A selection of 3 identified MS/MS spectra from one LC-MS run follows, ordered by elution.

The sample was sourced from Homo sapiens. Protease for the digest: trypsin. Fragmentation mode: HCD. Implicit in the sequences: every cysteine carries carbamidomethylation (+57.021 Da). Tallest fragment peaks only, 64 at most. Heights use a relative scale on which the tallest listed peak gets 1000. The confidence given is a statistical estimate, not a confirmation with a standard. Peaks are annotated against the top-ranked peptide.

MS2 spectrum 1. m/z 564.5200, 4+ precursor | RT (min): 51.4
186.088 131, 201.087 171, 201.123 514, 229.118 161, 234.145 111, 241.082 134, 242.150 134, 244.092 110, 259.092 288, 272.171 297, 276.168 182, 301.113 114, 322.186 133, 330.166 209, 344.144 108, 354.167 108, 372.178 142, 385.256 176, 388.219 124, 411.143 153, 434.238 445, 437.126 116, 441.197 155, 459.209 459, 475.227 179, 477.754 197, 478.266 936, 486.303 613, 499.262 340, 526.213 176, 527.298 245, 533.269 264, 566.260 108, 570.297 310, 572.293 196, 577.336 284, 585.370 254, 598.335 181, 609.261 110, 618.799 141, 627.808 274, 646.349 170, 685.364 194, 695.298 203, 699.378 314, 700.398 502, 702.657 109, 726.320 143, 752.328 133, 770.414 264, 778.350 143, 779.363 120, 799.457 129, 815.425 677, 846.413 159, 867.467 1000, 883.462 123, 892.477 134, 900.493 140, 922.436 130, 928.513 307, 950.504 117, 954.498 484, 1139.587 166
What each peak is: 499.26 -> y(4); 598.34 -> y(5) +V; 699.38 -> y(6) +T; 770.41 -> y(7) +A; 867.47 -> y(8) +P; 434.24 -> y(8)++; 954.50 -> y(9) +S; 477.75 -> y(9)++; 1139.59 -> y(11) +GQ; 570.30 -> y(11)++; 627.81 -> y(12)++ +D; 201.12 -> b(2) +SI; 330.17 -> b(3) +E; 459.21 -> b(4) +E; 572.29 -> b(5) +L; 533.27 -> y(10)-NH3++; 618.80 -> y(12)-H2O++; 441.20 -> b(4)-H2O; 301.11 -> internal DGQ; 354.17 -> internal IEE-H2O; 372.18 -> internal IEE
Suggested sequence: SIEELQDWDGQSPATVSHQK (prob. 99%)

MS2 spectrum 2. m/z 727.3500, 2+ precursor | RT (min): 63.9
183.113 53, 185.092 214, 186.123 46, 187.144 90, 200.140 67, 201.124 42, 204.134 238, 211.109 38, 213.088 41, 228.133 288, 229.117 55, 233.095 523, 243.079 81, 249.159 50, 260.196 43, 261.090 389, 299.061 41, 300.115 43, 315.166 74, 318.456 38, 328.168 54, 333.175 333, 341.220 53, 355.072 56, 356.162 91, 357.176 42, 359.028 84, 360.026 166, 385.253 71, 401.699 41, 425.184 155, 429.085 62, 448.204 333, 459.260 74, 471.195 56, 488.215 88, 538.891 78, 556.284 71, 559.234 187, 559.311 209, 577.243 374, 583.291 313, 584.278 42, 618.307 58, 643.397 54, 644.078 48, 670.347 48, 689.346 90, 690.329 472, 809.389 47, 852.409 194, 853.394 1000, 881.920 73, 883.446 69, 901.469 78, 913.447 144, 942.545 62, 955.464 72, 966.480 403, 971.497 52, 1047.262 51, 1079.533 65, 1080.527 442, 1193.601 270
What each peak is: 204.13 -> y(2) +GK; 333.18 -> y(3) +E; 448.20 -> y(4) +N[+0.9840]; 577.24 -> y(5) +E; 690.33 -> y(6) +I; 853.39 -> y(7) +Y; 966.48 -> y(8) +L; 1080.53 -> y(9) +N; 1193.60 -> y(10) +L; 261.09 -> b(2) +EM; 488.22 -> b(4) +LN; 186.12 -> y(2)-H2O; 315.17 -> y(3)-H2O; 559.23 -> y(5)-H2O; 243.08 -> b(2)-H2O; 356.16 -> b(3)-H2O; 471.20 -> b(4)-NH3; 583.29 -> b(5)-H2O; 584.28 -> b(5)-NH3; 233.10 -> a(2); 200.14 -> internal LN-CO; 228.13 -> internal LN; 341.22 -> internal LNL
Suggested sequence: EMLNLYIEN[+0.9840]EGK (prob. 99%)

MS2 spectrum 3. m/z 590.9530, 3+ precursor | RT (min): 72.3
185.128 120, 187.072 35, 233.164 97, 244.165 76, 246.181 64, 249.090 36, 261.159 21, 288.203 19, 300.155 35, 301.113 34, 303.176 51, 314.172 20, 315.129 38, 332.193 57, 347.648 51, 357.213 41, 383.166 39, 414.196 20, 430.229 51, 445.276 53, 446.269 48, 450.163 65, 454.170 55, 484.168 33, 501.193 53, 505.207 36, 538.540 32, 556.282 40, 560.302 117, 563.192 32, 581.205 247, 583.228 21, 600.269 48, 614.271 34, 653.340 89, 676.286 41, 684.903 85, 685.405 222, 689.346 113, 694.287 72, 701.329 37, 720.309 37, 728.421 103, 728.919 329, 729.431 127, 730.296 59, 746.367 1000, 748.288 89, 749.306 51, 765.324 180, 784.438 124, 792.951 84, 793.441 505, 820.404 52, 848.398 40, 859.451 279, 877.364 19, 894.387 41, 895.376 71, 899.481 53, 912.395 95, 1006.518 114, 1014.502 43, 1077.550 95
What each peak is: 246.18 -> y(2) +VK; 560.30 -> y(5) +NAE; 689.35 -> y(6) +E; 746.37 -> y(7) +G; 859.45 -> y(8) +L; 430.23 -> y(8)++; 1006.52 -> y(9) +F; 1077.55 -> y(10) +A; 249.09 -> b(2) +M[+15.9949]T; 450.16 -> b(4) +SN; 581.21 -> b(5) +M; 694.29 -> b(6) +L; 765.32 -> b(7) +A; 912.40 -> b(8) +F; 357.21 -> y(3)-H2O; 563.19 -> b(5)-H2O; 701.33 -> b(7)-CH4SO; 848.40 -> b(8)-CH4SO; 894.39 -> b(8)-H2O; 185.13 -> internal LA; 187.07 -> internal GE; 233.16 -> internal FL-CO; 261.16 -> internal FL; 300.16 -> internal LGE; 301.11 -> internal GEN; 315.13 -> internal ENA; 332.19 -> internal LAF; 414.20 -> internal LGEN
Suggested sequence: M[+15.9949]TSNMLAFLGENAEVK (prob. 95%)